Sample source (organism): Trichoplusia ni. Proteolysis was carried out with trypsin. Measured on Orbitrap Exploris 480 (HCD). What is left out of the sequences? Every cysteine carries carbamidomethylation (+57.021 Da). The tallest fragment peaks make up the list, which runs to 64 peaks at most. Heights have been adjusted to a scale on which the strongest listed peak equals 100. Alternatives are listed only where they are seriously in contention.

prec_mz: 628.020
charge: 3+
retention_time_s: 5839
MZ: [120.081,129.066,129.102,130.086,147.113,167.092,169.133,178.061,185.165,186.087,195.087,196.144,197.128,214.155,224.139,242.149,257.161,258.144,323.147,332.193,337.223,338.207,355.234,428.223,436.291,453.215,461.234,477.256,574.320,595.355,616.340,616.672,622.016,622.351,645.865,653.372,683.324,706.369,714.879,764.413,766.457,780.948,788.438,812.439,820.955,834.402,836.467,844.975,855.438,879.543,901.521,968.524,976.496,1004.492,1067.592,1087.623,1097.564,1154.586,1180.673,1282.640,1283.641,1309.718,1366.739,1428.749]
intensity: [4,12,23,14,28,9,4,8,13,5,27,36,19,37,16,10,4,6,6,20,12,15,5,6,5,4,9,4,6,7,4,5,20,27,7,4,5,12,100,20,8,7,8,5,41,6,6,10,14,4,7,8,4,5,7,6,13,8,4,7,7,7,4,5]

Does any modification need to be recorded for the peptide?
No, there is none to report.

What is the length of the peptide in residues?
16 residues.

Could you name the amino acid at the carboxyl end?
The residue is lysine (K).

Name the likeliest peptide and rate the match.
QILVPIRLDMEIEGQK 0.99

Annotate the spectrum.
m/z 714.879: y12++
m/z 820.955: y14++
m/z 214.155: a2+
m/z 147.113: y1+
m/z 622.351: p-NH3+++
m/z 129.102: y1-H2O+
m/z 332.193: y3+
m/z 622.016: p-H2O+++
m/z 764.413: y13++
m/z 197.128: VP internal
m/z 224.139: b2-H2O+
m/z 338.207: b3-NH3+
m/z 130.086: y1-NH3+
m/z 706.369: y12-NH3++
m/z 337.223: b3-H2O+
m/z 242.149: b2+
m/z 461.234: y4+
m/z 595.355: PIRLD internal
m/z 645.865: b11-H2O++
m/z 574.320: y5+
m/z 834.402: y7+
m/z 258.144: y2-NH3+
m/z 812.439: y14-NH3++
m/z 186.087: GQ internal
m/z 436.291: b4-H2O+
m/z 355.234: b3+
m/z 1428.749: y12+
m/z 169.133: VP-CO internal
m/z 257.161: y2-H2O+

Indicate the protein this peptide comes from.
SWI/SNF-related matrix-associated actin-dependent regulator of chromatin subfamily B member 1-A isoform X1 (LOC113503098, A0A7E5WKR5), residues 171 to 186.

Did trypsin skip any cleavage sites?
Missed cleavages: 1; C-terminal to R7.

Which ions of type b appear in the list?
b2 and b3.